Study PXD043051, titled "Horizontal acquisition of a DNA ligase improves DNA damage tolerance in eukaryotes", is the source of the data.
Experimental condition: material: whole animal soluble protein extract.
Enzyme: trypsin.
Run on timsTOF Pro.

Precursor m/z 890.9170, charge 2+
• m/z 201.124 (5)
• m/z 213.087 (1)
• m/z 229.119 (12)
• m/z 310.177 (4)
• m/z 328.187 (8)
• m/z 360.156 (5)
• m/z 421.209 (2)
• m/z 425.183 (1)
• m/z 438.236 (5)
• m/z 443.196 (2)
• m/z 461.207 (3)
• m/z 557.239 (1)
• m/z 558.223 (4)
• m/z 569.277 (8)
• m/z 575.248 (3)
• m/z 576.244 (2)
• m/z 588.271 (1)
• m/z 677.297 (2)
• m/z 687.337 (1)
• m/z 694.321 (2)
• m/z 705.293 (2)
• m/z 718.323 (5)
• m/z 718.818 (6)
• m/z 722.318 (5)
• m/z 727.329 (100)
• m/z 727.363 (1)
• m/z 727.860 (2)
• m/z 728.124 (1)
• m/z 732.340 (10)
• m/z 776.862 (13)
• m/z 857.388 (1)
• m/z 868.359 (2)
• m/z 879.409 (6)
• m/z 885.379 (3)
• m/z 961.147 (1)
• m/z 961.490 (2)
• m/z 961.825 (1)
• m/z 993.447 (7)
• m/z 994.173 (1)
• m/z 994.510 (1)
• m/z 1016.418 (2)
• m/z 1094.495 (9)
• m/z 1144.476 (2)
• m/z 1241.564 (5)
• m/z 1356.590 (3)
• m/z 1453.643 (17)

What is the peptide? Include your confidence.
DLVPDFTNFYMQYK [0.99]

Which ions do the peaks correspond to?
310.177: y2 +YK, 438.236: y3 +Q, 569.277: y4 +M, 732.340: y5 +Y, 879.409: y6 +F, 993.447: y7 +N, 1094.495: y8 +T, 1241.564: y9 +F, 1356.590: y10 +D, 1453.643: y11 +P, 727.329: y11++, 776.862: y12++ +V, 229.119: b2 +DL, 328.187: b3 +V, 687.337: b6 +PDF, 421.209: y3-NH3, 718.323: y11-H2O++, 718.818: y11-NH3++, 201.124: a2, 213.087: int. PD, 360.156: int. PDF, 425.183: int. NFY, 461.207: int. PDFT, 575.248: int. PDFTN, 722.318: int. PDFTNF

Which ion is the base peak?
At m/z 727.329 the ion is y11++, which denotes the last 11 residues (PDFTNFYMQYK), charge 2+.

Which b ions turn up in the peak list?
b2, b3 and b6.

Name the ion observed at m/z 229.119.
The signal at m/z 229.119 is annotated b2: the first 2 residues (DL), charge 1+.

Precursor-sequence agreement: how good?
The theoretical m/z is 890.9162, which gives an error of +0.9 ppm.